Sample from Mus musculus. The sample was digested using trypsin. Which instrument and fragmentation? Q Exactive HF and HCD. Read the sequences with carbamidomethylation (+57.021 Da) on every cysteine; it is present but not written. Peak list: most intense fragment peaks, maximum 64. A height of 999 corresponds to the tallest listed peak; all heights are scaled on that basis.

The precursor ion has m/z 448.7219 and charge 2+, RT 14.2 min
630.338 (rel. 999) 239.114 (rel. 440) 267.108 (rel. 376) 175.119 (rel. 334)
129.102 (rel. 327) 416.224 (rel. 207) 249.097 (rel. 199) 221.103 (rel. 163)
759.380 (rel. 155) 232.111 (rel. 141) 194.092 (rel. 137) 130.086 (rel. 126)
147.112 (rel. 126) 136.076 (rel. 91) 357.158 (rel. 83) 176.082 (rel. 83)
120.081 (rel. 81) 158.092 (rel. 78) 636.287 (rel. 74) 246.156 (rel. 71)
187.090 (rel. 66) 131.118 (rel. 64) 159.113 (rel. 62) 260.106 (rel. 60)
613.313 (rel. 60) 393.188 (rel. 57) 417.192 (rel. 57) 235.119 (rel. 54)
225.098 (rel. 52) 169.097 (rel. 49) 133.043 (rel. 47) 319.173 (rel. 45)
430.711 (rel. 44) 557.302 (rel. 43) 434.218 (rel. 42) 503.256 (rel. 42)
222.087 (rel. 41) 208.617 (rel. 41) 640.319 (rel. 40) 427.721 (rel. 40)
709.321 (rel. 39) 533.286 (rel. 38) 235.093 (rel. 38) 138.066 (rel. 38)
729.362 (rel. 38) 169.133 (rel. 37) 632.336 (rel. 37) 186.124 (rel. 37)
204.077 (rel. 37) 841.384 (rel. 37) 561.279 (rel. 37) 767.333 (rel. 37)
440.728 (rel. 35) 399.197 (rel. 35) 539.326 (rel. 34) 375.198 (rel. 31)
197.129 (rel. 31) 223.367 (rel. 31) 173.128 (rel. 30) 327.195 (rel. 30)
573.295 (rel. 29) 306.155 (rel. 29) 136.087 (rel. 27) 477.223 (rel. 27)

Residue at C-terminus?
R = arginine.

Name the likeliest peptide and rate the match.
1. HEPVCVR (confident)

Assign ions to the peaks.
133.04 (Imm-C(cam)), 158.09 (y1-NH3), 169.13 (int. PV-CO), 175.12 (y1), 197.13 (int. PV), 232.11 (int. VC-CO), 239.11 (a2), 249.10 (b2-H2O), 260.11 (int. VC), 267.11 (b2), 357.16 (int. PVC), 417.19 (y3-NH3), 434.22 (y3), 533.29 (y4), 613.31 (y5-NH3), 630.34 (y5), 759.38 (y6)
Probable co-eluting peptide: LCVQNSHQEAR [z=3] - 246.16 (y2), 375.20 (y3), 503.26 (y4), 640.32 (y5), 841.38 (y7)